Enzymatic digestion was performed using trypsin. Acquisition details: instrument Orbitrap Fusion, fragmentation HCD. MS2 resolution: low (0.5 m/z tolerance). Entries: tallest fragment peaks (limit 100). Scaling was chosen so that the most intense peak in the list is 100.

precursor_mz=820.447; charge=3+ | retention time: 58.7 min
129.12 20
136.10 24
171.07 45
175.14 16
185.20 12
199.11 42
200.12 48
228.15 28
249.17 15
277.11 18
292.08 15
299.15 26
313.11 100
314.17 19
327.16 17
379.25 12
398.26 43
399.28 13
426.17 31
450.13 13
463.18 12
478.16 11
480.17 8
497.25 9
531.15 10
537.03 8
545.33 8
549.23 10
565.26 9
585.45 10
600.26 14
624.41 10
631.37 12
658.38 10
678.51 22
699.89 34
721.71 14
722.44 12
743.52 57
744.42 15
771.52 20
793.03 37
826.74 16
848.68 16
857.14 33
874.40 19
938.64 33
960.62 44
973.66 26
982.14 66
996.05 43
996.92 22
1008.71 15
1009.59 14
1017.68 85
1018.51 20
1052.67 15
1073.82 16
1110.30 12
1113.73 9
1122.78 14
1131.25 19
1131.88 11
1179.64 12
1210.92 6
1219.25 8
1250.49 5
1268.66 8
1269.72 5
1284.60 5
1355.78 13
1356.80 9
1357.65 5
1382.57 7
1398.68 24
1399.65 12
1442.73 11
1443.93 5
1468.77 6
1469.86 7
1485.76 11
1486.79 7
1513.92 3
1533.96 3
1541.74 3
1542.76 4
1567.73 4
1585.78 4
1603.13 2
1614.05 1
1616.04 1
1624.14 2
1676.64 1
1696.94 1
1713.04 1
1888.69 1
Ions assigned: none made
Best match: no reliable match
Observed mass: 2458.319 Da